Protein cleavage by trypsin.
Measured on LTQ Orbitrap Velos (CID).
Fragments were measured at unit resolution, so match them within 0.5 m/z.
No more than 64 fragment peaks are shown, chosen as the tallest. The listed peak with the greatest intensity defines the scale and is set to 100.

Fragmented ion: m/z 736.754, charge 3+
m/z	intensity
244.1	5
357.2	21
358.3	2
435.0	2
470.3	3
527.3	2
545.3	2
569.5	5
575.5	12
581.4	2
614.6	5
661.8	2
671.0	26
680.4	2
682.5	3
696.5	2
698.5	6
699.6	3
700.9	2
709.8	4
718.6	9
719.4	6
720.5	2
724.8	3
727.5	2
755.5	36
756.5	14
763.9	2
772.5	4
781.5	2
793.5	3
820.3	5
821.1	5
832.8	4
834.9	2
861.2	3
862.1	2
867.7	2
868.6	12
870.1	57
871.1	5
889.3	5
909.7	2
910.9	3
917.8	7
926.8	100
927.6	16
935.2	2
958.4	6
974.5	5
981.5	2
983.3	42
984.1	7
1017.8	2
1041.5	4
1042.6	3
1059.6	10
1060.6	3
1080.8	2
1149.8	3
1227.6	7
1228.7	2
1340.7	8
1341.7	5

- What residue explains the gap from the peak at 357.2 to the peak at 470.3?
  Delta = 113.1; match: leucine or isoleucine (L/I) (residue mass 113.1).

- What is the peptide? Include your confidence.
    SSSGLLNLDATPAIIGEVLLPK	near certain

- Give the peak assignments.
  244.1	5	unknown
357.2	21	y3
358.3	2	y3 M+1
435.0	2	unknown
470.3	3	y4
527.3	2	unknown
545.3	2	b6
569.5	5	y5
575.5	12	y11++
581.4	2	unknown
614.6	5	b13++
661.8	2	unknown
671.0	26	b14++
680.4	2	unknown
682.5	3	unknown
696.5	2	unknown
698.5	6	y6
699.6	3	y6 M+1
700.9	2	unknown
709.8	4	unknown
718.6	9	b15-H2O++
719.4	6	unknown
720.5	2	unknown
724.8	3	unknown
727.5	2	unknown
755.5	36	y7
756.5	14	y7 M+1
763.9	2	unknown
772.5	4	b8
781.5	2	unknown
793.5	3	unknown
820.3	5	unknown
821.1	5	unknown
832.8	4	y16++
834.9	2	unknown
861.2	3	unknown
862.1	2	unknown
867.7	2	unknown
868.6	12	y8
870.1	57	b18++
871.1	5	unknown
889.3	5	y17++
909.7	2	unknown
910.9	3	unknown
917.8	7	unknown
926.8	100	b19++
927.6	16	unknown
935.2	2	unknown
958.4	6	b10
974.5	5	unknown
981.5	2	y9
983.3	42	b20++
984.1	7	unknown
1017.8	2	unknown
1041.5	4	b11-H2O
1042.6	3	b11-H2O M+1
1059.6	10	b11
1060.6	3	b11 M+1
1080.8	2	unknown
1149.8	3	y11
1227.6	7	b13
1228.7	2	b13 M+1
1340.7	8	b14
1341.7	5	b14 M+1

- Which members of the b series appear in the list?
  b6, b8, b10, b11, b13, b14, b18, b19 and b20.

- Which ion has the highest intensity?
  mz=926.8; ion=b19++; description=the first 19 residues (SSSGLLNLDATPAIIGEVL), charge 2+

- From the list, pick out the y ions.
  y3, y4, y5, y6, y7, y8, y9, y11, y16 and y17.

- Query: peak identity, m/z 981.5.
  Peak m/z 981.5 -> y9: the last 9 residues (IIGEVLLPK), charge 1+.